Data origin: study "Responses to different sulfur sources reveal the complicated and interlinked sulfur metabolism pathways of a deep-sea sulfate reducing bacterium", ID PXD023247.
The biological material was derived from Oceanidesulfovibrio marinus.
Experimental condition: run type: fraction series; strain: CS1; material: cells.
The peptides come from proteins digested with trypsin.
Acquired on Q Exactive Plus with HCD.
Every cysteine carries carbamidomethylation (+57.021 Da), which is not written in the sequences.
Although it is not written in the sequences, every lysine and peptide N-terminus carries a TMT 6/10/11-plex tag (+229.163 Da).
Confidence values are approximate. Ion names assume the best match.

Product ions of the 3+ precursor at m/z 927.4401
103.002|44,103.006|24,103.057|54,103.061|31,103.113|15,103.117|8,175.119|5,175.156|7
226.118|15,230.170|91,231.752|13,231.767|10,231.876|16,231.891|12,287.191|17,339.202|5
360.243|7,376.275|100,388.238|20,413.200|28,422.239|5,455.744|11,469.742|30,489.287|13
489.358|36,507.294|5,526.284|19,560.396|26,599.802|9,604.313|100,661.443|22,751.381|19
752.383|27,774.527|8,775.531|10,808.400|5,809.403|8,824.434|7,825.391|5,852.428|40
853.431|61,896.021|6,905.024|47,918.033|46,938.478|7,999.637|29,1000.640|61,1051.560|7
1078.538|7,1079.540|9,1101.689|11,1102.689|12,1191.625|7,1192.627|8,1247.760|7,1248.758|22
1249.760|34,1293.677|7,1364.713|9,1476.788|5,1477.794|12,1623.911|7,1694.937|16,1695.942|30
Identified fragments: 175.119 [y1], 825.391 [b5], 413.200 [b5 2+], 938.478 [b6], 469.742 [b6 2+], 1051.560 [b7], 526.284 [b7 2+], 599.802 [b8 2+], 230.170 [tag ion]
Candidate: EHDVDILM(ox)VGGGMGNCGAAFETVR - about even, 55%; EHDVDILMVGGGM(ox)GNCGAAFETVR - less likely, 5%
Localization is not certain.
Measured neutral mass: 2779.298 Da
Probable co-eluting peptide: GTTDFTPQLTALK (2+, m/z 926.04): 376.275 [y1], 388.238 [b2], 489.287 [b3], 489.358 [y2], 560.396 [y3], 604.313 [b4], 661.443 [y4], 751.381 [b5], 774.527 [y5], 852.428 [b6], 999.637 [y7], 1247.760 [y9]